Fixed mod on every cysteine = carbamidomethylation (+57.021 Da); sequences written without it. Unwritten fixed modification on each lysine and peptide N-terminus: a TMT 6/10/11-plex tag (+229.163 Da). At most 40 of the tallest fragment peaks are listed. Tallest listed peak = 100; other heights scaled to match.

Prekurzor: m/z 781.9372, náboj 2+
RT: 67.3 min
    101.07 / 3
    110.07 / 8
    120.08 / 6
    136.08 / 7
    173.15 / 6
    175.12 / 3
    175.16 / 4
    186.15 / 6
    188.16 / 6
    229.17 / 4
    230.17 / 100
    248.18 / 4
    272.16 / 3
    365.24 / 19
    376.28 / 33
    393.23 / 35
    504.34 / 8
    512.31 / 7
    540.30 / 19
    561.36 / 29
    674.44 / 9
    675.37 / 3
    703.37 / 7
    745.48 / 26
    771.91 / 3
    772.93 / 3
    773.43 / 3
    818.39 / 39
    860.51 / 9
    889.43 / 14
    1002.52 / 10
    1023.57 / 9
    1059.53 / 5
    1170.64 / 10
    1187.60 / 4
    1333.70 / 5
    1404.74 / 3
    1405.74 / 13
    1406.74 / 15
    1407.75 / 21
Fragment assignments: y1 (376.28), y2 (504.34), y3 (561.36), y4 (674.44), y5 (745.48), y6 (860.51), y7 (1023.57), y8 (1170.64), b1 (393.23), b2 (540.30), b3 (703.37), b4 (818.39), b5 (889.43), b6 (1002.52), b7 (1059.53), b8 (1187.60), a1 (365.24), a2 (512.31), a3 (675.37), parent-H2O²⁺ (772.93), parent-NH3²⁺ (773.43), imm Q (101.07), imm F (120.08), imm Y (136.08), intact tag (230.17)
Assignment: YFYDALGQK (99%)
Calculated monoisotopic mass: 1561.8546 Da
Precursor mass error: +3.3 ppm
Backbone bonds with an ion: 8 of 8
Protein: Ependymin-like 1 (LOC100699219, A0A669E4D2)
Taxon: Oreochromis niloticus

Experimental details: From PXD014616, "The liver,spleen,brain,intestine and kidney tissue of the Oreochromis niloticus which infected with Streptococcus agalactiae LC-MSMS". Sample species: Oreochromis niloticus niloticus. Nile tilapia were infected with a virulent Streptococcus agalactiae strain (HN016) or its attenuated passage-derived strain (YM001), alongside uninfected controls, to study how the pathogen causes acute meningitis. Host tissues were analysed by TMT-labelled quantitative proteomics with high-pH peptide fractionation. The sample: fraction: 5. Proteins were proteolysed with trypsin. Fragmentation was carried out by HCD, with Q Exactive as the instrument.